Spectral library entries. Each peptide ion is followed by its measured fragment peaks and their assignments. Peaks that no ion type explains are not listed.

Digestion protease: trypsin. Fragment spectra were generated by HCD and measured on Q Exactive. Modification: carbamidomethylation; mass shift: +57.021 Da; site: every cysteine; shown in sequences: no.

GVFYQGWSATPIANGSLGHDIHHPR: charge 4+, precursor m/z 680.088
    {101.071, 8.3} = imm(Q)
    {110.072, 10.7} = imm(H)
    {120.081, 100.0} = imm(F)
    {129.102, 38.9} = a2
    {136.076, 44.6} = imm(Y)
    {157.097, 9.1} = b2
    {159.091, 31.7} = imm(W)
    {175.119, 11.8} = y1
    {272.171, 49.8} = y2
    {304.165, 16.9} = b3
    {409.231, 24.8} = y3
    {540.951, 7.9} = y15+++
    {541.285, 12.1} = y9++
    {546.289, 16.0} = y4
    {613.316, 8.4} = y11++
    {659.375, 17.9} = y5
    {670.333, 14.8} = y12++
    {705.853, 30.9} = y13++
    {774.399, 15.2} = y6
    {810.921, 32.7} = y15++
    {911.456, 8.4} = y7
    {968.482, 16.4} = y8
Posterior probability: 0.99